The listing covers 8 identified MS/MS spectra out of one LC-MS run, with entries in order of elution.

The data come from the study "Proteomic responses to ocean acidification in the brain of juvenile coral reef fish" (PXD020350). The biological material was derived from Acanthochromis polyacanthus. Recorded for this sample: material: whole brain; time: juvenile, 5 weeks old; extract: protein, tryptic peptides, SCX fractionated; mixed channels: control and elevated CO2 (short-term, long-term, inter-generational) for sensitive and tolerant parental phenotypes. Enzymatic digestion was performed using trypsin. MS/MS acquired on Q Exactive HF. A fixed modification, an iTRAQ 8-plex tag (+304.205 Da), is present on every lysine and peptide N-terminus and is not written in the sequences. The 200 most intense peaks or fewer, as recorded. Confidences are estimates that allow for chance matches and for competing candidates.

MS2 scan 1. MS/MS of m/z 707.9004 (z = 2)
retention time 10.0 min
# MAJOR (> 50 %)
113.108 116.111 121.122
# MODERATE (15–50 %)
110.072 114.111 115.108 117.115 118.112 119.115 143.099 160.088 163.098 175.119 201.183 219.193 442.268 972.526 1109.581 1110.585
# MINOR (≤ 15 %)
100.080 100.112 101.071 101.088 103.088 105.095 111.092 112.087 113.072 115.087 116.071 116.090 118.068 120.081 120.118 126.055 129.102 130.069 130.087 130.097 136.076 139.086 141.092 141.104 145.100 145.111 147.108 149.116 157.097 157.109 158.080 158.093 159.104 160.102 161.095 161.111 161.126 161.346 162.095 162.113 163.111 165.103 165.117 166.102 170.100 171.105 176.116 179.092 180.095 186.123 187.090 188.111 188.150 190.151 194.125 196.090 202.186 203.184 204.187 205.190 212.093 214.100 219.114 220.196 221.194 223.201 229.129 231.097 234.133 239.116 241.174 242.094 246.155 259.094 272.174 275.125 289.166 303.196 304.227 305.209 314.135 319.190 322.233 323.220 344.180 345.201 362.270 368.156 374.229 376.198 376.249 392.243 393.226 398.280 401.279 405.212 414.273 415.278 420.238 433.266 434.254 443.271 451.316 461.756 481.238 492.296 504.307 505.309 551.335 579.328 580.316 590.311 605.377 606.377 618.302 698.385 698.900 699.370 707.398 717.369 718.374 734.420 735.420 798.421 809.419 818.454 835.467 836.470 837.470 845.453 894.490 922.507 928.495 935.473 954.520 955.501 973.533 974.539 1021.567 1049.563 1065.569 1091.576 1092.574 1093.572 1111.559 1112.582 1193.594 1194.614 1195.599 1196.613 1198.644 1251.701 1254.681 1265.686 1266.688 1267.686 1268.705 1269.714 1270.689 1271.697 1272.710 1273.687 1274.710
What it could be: {"HHTEIVFAR picked at isotope +1": "near certain"}
Elemental formula: C57[13C]7H100N19[15N]O16
Peak labels: 110.07: Imm-H, 112.09: Imm-R-NH3, 113.11: reporter, 114.11: reporter, 115.11: reporter, 116.11: reporter, 117.12: reporter, 118.11: reporter, 119.12: reporter, 120.12: reporter, 121.12: reporter, 157.11: y1-H2O, 158.09: y1-NH3, 175.12: y1, 229.13: y2-NH3, 246.16: y2, 303.20: y5^2+, 344.18: int TEI, 368.16: int HTE, 376.20: y3-NH3, 393.23: y3, 405.21: b4^2+, 414.27: a1, 415.28: a1 isotope, 442.27: b1, 443.27: b1 isotope, 461.76: b5^2+, 481.24: int HTEI, 492.30: y4, 551.34: a2, 579.33: b2, 605.38: y5, 606.38: y5 isotope, 698.39: p-H2O^2+, 707.40: p^2+, 734.42: y6, 735.42: y6 isotope, 809.42: b4, 835.47: y7, 836.47: y7 isotope, 837.47: y7 2nd isotope, 922.51: b5, 954.52: y8-H2O, 955.50: y8-NH3, 972.53: y8, 973.53: y8 isotope, 974.54: y8 2nd isotope, 1021.57: b6

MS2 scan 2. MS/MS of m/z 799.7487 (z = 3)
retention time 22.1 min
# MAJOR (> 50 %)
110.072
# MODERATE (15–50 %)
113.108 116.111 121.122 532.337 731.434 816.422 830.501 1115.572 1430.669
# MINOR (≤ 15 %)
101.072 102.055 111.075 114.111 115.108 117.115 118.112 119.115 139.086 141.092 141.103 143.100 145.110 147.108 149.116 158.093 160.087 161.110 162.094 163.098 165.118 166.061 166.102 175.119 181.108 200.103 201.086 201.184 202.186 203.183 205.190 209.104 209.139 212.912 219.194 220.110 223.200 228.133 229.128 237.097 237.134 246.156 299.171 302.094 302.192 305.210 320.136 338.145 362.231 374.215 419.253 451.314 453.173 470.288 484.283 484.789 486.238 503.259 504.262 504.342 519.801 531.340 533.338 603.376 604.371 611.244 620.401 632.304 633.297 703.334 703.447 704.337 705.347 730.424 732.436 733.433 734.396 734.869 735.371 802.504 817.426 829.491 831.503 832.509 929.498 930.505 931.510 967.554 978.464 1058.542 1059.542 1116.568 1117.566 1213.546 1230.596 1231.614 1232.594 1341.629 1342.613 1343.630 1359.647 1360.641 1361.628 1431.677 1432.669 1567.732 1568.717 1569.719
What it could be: {"GGIAQVHAEN[+0.9840]GEIIAEEQAR": "near certain"}
Elemental formula: C94[13C]7H165N30[15N]O36
Peak labels: 101.07: Imm-Q, 102.06: Imm-E, 110.07: Imm-H, 111.08: Imm-H isotope, 113.11: reporter, 114.11: reporter, 115.11: reporter, 116.11: reporter, 117.12: reporter, 118.11: reporter, 119.12: reporter, 121.12: reporter, 158.09: y1-NH3, 175.12: y1, 181.11: int HA-CO, 200.10: int AQ, 201.09: int AE, 209.10: int HA, 209.14: int VH-CO, 228.13: int QV, 229.13: y2-NH3, 237.13: int VH, 246.16: y2, 299.17: int AQV, 305.21: tag ion, 320.14: int HAE-H2O, 338.15: int HAE, 362.23: b1, 374.22: y3, 419.25: b2, 453.17: int HAEN[+0.9840], 484.28: b7^2+, 484.79: b7^2+ isotope, 486.24: y4-NH3, 503.26: y4, 504.26: y4 isotope, 504.34: a3, 519.80: b8^2+, 532.34: b3, 533.34: b3 isotope, 603.38: b4, 632.30: y5, 703.33: y6, 704.34: y6 isotope, 731.43: b5, 732.44: b5 isotope, 733.43: b5 2nd isotope, 734.87: b12^2+, 735.37: b12^2+ isotope, 802.50: a6, 816.42: y7, 817.43: y7 isotope, 830.50: b6, 831.50: b6 isotope, 832.51: b6 2nd isotope, 929.50: y8, 930.51: y8 isotope, 931.51: y8 2nd isotope, 967.55: b7, 1058.54: y9, 1059.54: y9 isotope, 1115.57: y10, 1116.57: y10 isotope, 1117.57: y10 2nd isotope, 1213.55: y11-NH3, 1230.60: y11, 1341.63: y12-H2O, 1342.61: y12-NH3, 1359.65: y12, 1360.64: y12 isotope, 1430.67: y13, 1431.68: y13 isotope, 1432.67: y13 2nd isotope, 1567.73: y14

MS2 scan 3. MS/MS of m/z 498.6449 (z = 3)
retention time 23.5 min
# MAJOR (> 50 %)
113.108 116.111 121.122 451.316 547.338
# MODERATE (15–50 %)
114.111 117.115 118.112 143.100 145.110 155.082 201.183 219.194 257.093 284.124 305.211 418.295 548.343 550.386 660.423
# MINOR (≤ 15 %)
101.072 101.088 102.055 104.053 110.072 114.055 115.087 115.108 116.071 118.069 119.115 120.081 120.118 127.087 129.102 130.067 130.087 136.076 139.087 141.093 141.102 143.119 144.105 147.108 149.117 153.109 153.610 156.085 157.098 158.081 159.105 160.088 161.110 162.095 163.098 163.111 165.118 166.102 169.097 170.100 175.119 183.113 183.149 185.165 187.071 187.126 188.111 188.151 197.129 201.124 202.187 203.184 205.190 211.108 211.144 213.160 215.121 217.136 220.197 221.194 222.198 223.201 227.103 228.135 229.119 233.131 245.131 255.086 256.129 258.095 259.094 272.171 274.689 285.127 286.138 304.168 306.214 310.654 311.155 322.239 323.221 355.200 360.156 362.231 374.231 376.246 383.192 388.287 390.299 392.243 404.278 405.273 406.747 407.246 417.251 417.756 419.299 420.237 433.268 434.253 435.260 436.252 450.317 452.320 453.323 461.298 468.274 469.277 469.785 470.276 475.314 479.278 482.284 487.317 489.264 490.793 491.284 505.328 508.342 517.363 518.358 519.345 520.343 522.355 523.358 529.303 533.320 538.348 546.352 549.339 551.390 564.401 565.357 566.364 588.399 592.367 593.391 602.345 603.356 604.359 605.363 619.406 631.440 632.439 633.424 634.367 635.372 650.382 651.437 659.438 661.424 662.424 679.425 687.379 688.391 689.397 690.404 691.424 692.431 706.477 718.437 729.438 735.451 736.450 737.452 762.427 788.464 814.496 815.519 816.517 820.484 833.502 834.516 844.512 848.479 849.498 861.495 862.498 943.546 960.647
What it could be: {"IEIPGEVK picked at isotope +1": "near certain"}
Elemental formula: C54[13C]14H117N15[15N]2O19
Peak labels: 102.06: Imm-E, 113.11: reporter, 114.11: reporter, 115.11: reporter, 116.11: reporter, 117.12: reporter, 118.11: reporter, 119.12: reporter, 120.12: reporter, 121.12: reporter, 284.12: int PGE, 285.13: int PGE isotope, 286.14: int GEV, 305.21: tag ion, 306.21: tag ion isotope, 383.19: int PGEV, 390.30: a1, 417.25: y5^2+, 417.76: y5^2+ isotope, 418.30: b1, 419.30: b1 isotope, 451.32: y1, 452.32: y1 isotope, 453.32: y1 2nd isotope, 519.35: a2, 547.34: b2, 548.34: b2 isotope, 550.39: y2, 551.39: y2 isotope, 660.42: b3, 661.42: b3 isotope, 662.42: b3 2nd isotope, 679.43: y3, 718.44: y4-H2O, 736.45: y4, 737.45: y4 isotope, 814.50: b5, 833.50: y5, 943.55: b6

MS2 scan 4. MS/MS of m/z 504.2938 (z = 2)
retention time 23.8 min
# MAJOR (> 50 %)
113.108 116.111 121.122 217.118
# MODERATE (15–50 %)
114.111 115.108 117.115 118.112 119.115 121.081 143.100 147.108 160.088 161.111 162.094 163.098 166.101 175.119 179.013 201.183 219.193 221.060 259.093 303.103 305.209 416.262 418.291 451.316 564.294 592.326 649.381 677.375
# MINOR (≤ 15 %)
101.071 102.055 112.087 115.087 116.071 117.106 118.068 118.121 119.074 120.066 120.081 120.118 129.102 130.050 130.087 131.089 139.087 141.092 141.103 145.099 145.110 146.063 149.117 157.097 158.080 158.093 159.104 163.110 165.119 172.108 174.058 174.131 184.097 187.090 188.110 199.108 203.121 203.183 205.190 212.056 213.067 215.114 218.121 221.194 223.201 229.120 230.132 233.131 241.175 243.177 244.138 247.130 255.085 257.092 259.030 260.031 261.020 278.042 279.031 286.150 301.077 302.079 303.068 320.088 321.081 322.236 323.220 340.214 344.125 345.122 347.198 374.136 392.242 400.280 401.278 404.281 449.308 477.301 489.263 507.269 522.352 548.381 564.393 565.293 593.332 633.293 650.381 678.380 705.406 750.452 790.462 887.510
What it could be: {"SDGIIPT picked at isotope +1": "near certain"}
Elemental formula: C37[13C]7H75N10[15N]O15
Peak labels: 102.06: y1-H2O, 113.11: reporter, 114.11: reporter, 115.11: reporter, 116.11: reporter, 117.11: reporter, 117.12: reporter, 118.11: reporter, 118.12: reporter, 119.12: reporter, 120.12: reporter, 121.12: reporter, 199.11: y2-H2O, 217.12: y2, 218.12: y2 isotope, 392.24: b1, 489.26: b2-H2O, 507.27: b2, 564.29: b3, 565.29: b3 isotope, 649.38: a4, 650.38: a4 isotope, 677.38: b4, 678.38: b4 isotope, 790.46: b5, 887.51: b6

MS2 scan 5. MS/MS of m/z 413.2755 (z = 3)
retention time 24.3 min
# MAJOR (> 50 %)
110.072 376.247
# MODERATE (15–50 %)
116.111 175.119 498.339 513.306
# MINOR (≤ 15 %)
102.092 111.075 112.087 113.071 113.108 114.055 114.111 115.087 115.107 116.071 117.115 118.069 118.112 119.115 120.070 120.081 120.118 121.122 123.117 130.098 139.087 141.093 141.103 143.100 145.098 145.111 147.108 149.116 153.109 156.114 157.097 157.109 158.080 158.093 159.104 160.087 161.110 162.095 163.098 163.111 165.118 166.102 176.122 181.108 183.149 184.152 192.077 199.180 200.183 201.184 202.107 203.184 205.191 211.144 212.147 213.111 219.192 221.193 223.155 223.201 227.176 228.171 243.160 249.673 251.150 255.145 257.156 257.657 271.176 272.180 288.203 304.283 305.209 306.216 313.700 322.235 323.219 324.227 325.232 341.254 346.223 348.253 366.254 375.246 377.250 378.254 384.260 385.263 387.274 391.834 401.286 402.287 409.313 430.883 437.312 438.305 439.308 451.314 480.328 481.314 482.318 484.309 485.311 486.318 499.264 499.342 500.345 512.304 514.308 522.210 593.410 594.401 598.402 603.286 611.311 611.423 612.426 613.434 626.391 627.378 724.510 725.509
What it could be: {"AHLLPLLR picked at isotope +1": "near certain"}
Elemental formula: C51[13C]7H101N16[15N]O12
Peak labels: 110.07: Imm-H, 111.08: Imm-H isotope, 112.09: Imm-R-NH3, 113.11: reporter, 114.11: reporter, 115.11: reporter, 116.11: reporter, 117.12: reporter, 118.11: reporter, 119.12: reporter, 120.12: reporter, 121.12: reporter, 157.11: y1-H2O, 158.09: y1-NH3, 175.12: y1, 176.12: y1 isotope, 183.15: int LP-CO, 184.15: int LP-CO isotope, 199.18: int LL-CO, 200.18: int LL-CO isotope, 211.14: int LP, 212.15: int LP isotope, 223.16: int HL-CO, 227.18: int LL, 249.67: y4^2+, 251.15: int HL, 257.16: b2^2+, 257.66: b2^2+ isotope, 271.18: y2-NH3, 272.18: y2-NH3 isotope, 288.20: y2, 313.70: b3^2+, 324.23: int LLP, 325.23: int LLP isotope, 348.25: a1, 376.25: b1, 377.25: b1 isotope, 378.25: b1 2nd isotope, 384.26: y3-NH3, 385.26: y3-NH3 isotope, 401.29: y3, 402.29: y3 isotope, 437.31: int LLPL, 480.33: y4-H2O, 481.31: y4-NH3, 482.32: y4-NH3 isotope, 485.31: a2, 486.32: a2 isotope, 498.34: y4, 499.34: y4 isotope, 500.35: y4 2nd isotope, 513.31: b2, 514.31: b2 isotope, 594.40: y5-NH3, 598.40: a3, 611.42: y5, 612.43: y5 isotope, 613.43: y5 2nd isotope, 626.39: b3, 724.51: y6, 725.51: y6 isotope

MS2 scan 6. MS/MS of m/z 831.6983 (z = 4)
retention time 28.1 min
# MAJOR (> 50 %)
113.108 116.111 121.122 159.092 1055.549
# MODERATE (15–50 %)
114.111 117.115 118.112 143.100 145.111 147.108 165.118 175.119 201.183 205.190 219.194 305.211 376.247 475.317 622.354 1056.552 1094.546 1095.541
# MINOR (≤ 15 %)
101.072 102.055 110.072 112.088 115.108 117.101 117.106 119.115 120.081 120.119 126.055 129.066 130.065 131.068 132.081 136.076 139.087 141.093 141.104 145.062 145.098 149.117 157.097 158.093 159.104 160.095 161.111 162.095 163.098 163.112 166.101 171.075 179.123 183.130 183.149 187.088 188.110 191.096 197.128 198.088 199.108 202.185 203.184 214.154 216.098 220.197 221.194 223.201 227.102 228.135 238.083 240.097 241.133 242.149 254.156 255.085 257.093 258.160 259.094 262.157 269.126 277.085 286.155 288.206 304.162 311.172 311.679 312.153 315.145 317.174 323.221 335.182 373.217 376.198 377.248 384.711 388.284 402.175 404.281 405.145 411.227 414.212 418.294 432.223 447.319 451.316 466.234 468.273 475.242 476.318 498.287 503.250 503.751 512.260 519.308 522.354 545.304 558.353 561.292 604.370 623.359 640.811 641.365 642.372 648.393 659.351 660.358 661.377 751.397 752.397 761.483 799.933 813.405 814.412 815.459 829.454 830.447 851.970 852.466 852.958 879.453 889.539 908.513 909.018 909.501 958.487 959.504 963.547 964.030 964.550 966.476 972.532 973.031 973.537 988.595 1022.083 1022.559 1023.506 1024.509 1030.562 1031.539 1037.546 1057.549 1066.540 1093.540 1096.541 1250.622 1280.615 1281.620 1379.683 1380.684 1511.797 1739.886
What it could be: {"AVM[+15.9949]EQSGAWVQLSQKPEGINLQER picked at isotope +1": "near certain"}
Elemental formula: C130[13C]14H236N40[15N]2O45S
Peak labels: 101.07: Imm-Q, 102.06: Imm-E, 112.09: Imm-R-NH3, 113.11: reporter, 114.11: reporter, 115.11: reporter, 116.11: reporter, 117.10: reporter, 117.11: reporter, 117.12: reporter, 118.11: reporter, 119.12: reporter, 120.12: reporter, 121.12: reporter, 129.07: int GA, 145.06: int SG, 158.09: y1-NH3, 159.09: Imm-W, 160.10: Imm-W isotope, 175.12: y1, 198.09: int QS-H2O, 199.11: int PE-CO, 214.15: int QL-CO, 216.10: int QS, 227.10: int PE, 228.14: int VQ, 242.15: int QL, 277.09: int M[+15.9949]E, 286.16: y2-H2O, 304.16: y2, 305.21: tag ion, 315.15: int GAW, 376.25: b1, 377.25: b1 isotope, 402.18: int SGAW, 405.15: int M[+15.9949]EQ, 414.21: y3-H2O, 432.22: y3, 447.32: a2, 475.32: b2, 476.32: b2 isotope, 545.30: y4, 558.35: b3-CH4SO, 622.35: b3, 623.36: b3 isotope, 648.39: int SQK, 659.35: y5, 660.36: y5 isotope, 751.40: b4, 752.40: b4 isotope, 761.48: int LSQK, 799.93: y11-NH3^2+, 815.46: y19^3+, 829.45: y7, 851.97: y12^2+, 852.47: y12^2+ isotope, 879.45: b5, 908.51: y13^2+, 909.02: y13^2+ isotope, 958.49: y8, 959.50: b7-CH4SO, 963.55: y14-H2O^2+, 964.03: y14-NH3^2+, 966.48: b6, 972.53: y14^2+, 973.03: y14^2+ isotope, 973.54: y14^2+ 2nd isotope, 1022.08: y15^2+, 1023.51: b7, 1024.51: b7 isotope, 1037.55: y9-H2O, 1055.55: y9, 1056.55: y9 isotope, 1057.55: y9 2nd isotope, 1094.55: b8, 1095.54: b8 isotope, 1096.54: b8 2nd isotope, 1280.62: b9, 1281.62: b9 isotope, 1379.68: b10, 1380.68: b10 isotope

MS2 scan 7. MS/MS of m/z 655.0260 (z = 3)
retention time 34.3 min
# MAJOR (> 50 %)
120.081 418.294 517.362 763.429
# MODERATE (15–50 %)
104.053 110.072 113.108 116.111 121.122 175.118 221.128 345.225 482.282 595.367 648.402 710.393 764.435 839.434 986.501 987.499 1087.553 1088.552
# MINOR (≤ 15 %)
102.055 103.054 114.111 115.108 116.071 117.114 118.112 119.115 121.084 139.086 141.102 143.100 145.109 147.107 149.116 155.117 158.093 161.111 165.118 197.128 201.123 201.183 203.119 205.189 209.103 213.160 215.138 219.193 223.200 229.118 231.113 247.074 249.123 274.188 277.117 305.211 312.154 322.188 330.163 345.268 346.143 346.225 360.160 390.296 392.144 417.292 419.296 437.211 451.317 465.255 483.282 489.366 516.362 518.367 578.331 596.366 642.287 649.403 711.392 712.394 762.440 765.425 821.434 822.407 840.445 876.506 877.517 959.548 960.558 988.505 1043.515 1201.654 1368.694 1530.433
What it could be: {"LVMN[+0.9840]LTFEDIHAVR": "near certain"}
Elemental formula: C81[13C]7H143N22[15N]O25S
Peak labels: 102.06: Imm-E, 104.05: Imm-M, 110.07: Imm-H, 113.11: reporter, 114.11: reporter, 115.11: reporter, 116.11: reporter, 117.11: reporter, 118.11: reporter, 119.12: reporter, 121.12: reporter, 158.09: y1-NH3, 175.12: y1, 197.13: int LT-H2O, 201.12: int N[+0.9840]L-CO, 209.10: int HA, 215.14: int LT, 221.13: int TF-CO, 229.12: int N[+0.9840]L, 231.11: int TF-H2O, 247.07: int MN[+0.9840], 249.12: int TF, 274.19: y2, 277.12: int FE, 305.21: tag ion, 312.15: int N[+0.9840]LT-H2O, 322.19: int IHA, 330.16: int N[+0.9840]LT, 345.23: y3, 346.14: int VMN[+0.9840], 346.23: y3 isotope, 360.16: int MN[+0.9840]L, 390.30: a1, 392.14: int FED, 418.29: b1, 419.30: b1 isotope, 437.21: int DIHA, 465.26: y4-NH3, 482.28: y4, 483.28: y4 isotope, 489.37: a2, 517.36: b2, 518.37: b2 isotope, 578.33: y5-NH3, 595.37: y5, 596.37: y5 isotope, 648.40: b3, 649.40: b3 isotope, 710.39: y6, 711.39: y6 isotope, 712.39: y6 2nd isotope, 763.43: b4, 764.44: b4 isotope, 821.43: y7-H2O, 822.41: y7-NH3, 839.43: y7, 840.45: y7 isotope, 876.51: b5, 877.52: b5 isotope, 959.55: b6-H2O, 960.56: b6-H2O isotope, 986.50: y8, 987.50: y8 isotope, 988.51: y8 2nd isotope, 1087.55: y9, 1088.55: y9 isotope, 1368.69: b9

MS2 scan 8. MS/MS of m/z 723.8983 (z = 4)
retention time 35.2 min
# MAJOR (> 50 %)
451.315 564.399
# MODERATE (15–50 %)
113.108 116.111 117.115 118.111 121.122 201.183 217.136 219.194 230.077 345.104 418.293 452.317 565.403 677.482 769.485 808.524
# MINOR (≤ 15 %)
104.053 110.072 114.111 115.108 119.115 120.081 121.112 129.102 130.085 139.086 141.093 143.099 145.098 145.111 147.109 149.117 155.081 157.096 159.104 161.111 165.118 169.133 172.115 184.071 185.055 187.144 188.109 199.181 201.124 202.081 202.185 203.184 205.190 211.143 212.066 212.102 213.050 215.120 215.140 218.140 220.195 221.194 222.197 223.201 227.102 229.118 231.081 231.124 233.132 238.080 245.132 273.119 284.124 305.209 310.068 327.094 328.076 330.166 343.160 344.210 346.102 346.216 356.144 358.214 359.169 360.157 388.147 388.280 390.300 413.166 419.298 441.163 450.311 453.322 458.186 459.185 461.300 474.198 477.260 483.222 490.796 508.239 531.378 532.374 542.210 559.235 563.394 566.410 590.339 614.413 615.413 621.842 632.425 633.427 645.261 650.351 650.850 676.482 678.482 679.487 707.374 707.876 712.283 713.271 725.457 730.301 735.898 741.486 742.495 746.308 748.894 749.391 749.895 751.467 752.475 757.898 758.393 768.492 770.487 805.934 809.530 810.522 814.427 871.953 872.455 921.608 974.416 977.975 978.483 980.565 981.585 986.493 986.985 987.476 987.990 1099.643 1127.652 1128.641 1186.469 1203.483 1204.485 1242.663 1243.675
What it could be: {"IITHPNFN[+0.9840]GNTLDNDIMLIK": "very likely"}
Elemental formula: C115[13C]14H210N32[15N]2O38S
Peak labels: 104.05: Imm-M, 110.07: Imm-H, 113.11: reporter, 114.11: reporter, 115.11: reporter, 116.11: reporter, 117.12: reporter, 118.11: reporter, 119.12: reporter, 121.11: reporter, 121.12: reporter, 187.14: int IT-CO, 201.12: int LD-CO, 202.08: int DN-CO, 212.10: int PN, 215.14: int IT, 217.14: int IM-CO, 218.14: int IM-CO isotope, 229.12: int LD, 230.08: int DN, 231.08: int DN isotope, 245.13: int IM, 273.12: int GNT, 305.21: tag ion, 330.17: int TLD, 343.16: int LDN, 345.10: int DND, 358.21: int IML, 359.17: int PNF, 360.16: int DIM, 388.15: int N[+0.9840]GNT, 390.30: a1, 418.29: b1, 419.30: b1 isotope, 451.32: y1, 452.32: y1 isotope, 453.32: y1 2nd isotope, 458.19: int LDND, 459.19: int LDND isotope, 474.20: int PNFN[+0.9840], 490.80: b6^2+, 531.38: b2, 564.40: y2, 565.40: y2 isotope, 566.41: y2 2nd isotope, 614.41: b3-H2O, 615.41: b3-H2O isotope, 621.84: b8^2+, 632.43: b3, 633.43: b3 isotope, 645.26: int PNFN[+0.9840]GN, 650.35: b9^2+, 650.85: b9^2+ isotope, 677.48: y3, 678.48: y3 isotope, 679.49: y3 2nd isotope, 707.37: b10^2+, 707.88: b10^2+ isotope, 741.49: a4, 742.50: a4 isotope, 748.89: b11-H2O^2+, 749.39: b11-H2O^2+ isotope, 749.90: b11-H2O^2+ 2nd isotope, 751.47: b4-H2O, 752.48: b4-H2O isotope, 757.90: b11^2+, 758.39: b11^2+ isotope, 769.49: b4, 770.49: b4 isotope, 805.93: b12-NH3^2+, 808.52: y4, 809.53: y4 isotope, 814.43: b12^2+, 871.95: b13^2+, 872.46: b13^2+ isotope, 921.61: y5, 977.98: b15-NH3^2+, 978.48: b15-NH3^2+ isotope, 986.49: b15^2+, 1127.65: b7, 1242.66: b8, 1243.68: b8 isotope